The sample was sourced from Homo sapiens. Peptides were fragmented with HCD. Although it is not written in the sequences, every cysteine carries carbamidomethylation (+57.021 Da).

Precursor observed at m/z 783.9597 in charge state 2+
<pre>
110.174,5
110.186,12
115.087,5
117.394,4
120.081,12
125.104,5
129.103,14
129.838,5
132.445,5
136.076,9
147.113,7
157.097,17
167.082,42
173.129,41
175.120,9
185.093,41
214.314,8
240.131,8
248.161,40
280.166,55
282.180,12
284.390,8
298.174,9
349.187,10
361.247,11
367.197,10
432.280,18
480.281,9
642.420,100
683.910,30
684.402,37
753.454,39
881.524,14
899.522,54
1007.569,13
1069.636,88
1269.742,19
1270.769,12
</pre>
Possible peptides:
- SLPSLGLEQPLALTK: 99%
Mods: none
Elemental formula: C71H123N17O22
Calculated mass: 1565.9029 Da
Bond coverage: 9 of 14
Protein: Transcription cofactor vestigial-like protein 4 (VGLL4, Q14135)
Protein's organism: Homo sapiens
Observed mass: 1565.905 Da
Residues the ladder does not order: S1-L2, S4-L5, G6-L7, E8-Q9, P10-L11
Peak labels:
<pre>
110.174,5 "?"
110.186,12 "?"
115.087,5 "?"
117.394,4 "?"
120.081,12 "?"
125.104,5 "?"
129.103,14 "y1-18"
129.838,5 "?"
132.445,5 "?"
136.076,9 "?"
147.113,7 "y1"
157.097,17 "PS-28 internal"
167.082,42 "PS-18 internal"
173.129,41 "a2"
175.120,9 "?"
185.093,41 "PS internal"
214.314,8 "?"
240.131,8 "?"
248.161,40 "y2"
280.166,55 "b3-18"
282.180,12 "PLA internal"
284.390,8 "?"
298.174,9 "b3"
349.187,10 "?"
361.247,11 "y3"
367.197,10 "b4-18"
432.280,18 "y4"
480.281,9 "b5-18"
642.420,100 "y6"
683.910,30 "y13^2"
684.402,37 "?"
753.454,39 "y7-17"
881.524,14 "y8-18"
899.522,54 "y8"
1007.569,13 "?"
1069.636,88 "y10"
1269.742,19 "y12"
1270.769,12 "?"
</pre>